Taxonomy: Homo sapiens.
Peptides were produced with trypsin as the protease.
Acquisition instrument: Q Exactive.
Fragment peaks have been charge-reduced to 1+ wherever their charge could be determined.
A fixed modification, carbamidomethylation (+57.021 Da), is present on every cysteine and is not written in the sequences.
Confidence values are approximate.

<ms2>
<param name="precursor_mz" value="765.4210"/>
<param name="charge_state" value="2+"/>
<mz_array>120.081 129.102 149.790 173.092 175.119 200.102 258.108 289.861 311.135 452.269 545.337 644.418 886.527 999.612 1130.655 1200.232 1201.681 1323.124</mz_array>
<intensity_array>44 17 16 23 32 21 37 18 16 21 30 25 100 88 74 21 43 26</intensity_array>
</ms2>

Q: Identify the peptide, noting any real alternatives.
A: AEGAAMLELVGSILR
How sure: high

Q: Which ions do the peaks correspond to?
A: a2 at 173.09; y1 at 175.12; internal GAA at 200.10; b3 at 258.11; b4-H2O at 311.14; y5 at 545.34; y6 at 644.42; y8 at 886.53; y9 at 999.61; y10 at 1130.66; y11 at 1201.68

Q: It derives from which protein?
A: Speckle targeted PIP5K1A-regulated poly(A) polymerase (TUT1, Q9H6E5), residues 335 to 349.

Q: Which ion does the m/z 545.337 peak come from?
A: For m/z 545.337, the assignment is y5: the last 5 residues (GSILR), charge 1+.

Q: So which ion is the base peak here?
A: m/z: 886.527 | Ion: y8 | Description: the last 8 residues (ELVGSILR), charge 1+

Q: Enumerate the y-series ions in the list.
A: y1, y5, y6, y8, y9, y10 and y11.